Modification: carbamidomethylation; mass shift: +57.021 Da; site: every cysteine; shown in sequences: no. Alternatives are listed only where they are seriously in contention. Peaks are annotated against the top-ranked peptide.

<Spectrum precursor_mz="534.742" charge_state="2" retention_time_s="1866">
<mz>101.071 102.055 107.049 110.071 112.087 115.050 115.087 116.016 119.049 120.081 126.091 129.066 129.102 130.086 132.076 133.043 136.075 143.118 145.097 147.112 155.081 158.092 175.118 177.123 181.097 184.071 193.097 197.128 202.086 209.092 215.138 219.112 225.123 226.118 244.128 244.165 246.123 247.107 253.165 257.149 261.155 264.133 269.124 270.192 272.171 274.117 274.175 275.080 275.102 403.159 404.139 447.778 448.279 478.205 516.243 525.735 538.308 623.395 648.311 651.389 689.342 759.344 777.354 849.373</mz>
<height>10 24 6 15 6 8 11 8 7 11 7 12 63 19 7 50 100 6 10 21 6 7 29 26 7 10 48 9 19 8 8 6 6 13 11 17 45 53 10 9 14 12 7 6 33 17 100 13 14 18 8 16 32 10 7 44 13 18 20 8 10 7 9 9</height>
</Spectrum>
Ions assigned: 147.112 y1; 261.155 y2; 478.205 y4; 777.354 y7; 129.102 y1-H2O; 130.086 y1-NH3; 244.128 y2-NH3; 759.344 y7-H2O; 274.117 b2-H2O; 275.102 b2-NH3; 403.159 b3-H2O; 404.139 b3-NH3; 516.243 b4-H2O; 101.071 a1; 264.133 a2; 525.735 precursor-H2O²⁺; 275.080 internal-GGC; 102.055 imm E; 133.043 imm C(cam); 136.075 imm Y
Best hit: QYELGGCNK
Est. probability: 99%
PTMs: only the fixed ones | Calculated mass: 1067.4706 Da | Share of listed intensity explained: 39% | Residues whose order the peaks leave open: Q1-Y2, E3-G5, G6-C7

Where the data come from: The material is from Brugia malayi. Sample conditions: material: microfilariae; time: microfilariae; treatment: PNGase F deglycosylation in 18O water; extract: total tryptic peptides (no enrichment). Proteins were subjected to digestion with trypsin. Acquisition: HCD on Q Exactive.